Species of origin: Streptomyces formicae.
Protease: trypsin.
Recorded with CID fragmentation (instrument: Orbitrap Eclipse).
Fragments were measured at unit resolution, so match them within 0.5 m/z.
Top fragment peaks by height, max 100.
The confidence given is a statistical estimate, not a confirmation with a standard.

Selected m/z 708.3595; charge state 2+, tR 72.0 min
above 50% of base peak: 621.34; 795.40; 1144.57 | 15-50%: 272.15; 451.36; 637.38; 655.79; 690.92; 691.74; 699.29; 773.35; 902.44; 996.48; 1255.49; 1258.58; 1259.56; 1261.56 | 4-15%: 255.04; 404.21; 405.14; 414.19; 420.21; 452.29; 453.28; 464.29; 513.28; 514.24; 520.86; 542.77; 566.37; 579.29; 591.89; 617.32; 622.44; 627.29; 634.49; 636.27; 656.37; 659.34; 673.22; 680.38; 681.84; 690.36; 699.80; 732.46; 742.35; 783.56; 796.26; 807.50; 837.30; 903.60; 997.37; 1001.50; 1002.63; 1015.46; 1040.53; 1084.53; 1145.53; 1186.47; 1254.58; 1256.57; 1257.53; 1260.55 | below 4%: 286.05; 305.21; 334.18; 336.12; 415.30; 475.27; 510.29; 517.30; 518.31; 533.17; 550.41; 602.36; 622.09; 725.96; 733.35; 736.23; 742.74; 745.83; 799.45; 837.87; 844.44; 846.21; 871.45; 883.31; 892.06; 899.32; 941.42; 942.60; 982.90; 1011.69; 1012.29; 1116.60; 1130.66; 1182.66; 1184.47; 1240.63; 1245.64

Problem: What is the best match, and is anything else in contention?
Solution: [TMTpro]-DLFDGYEPR - 0.99

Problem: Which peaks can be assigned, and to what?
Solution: 621.34 is y5; 1144.57 is b7; 795.40 is b4; 272.15 is y2; 996.48 is y8; 699.29 is parent-H2O++; 420.21 is b1; 680.38 is b3; 796.26 is b4 isotope; 1145.53 is b7 isotope; 1015.46 is b6; 997.37 is y8 isotope; 883.31 is y7; 736.23 is y6

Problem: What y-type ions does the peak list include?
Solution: y2, y5, y6, y7 and y8.

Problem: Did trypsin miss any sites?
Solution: None.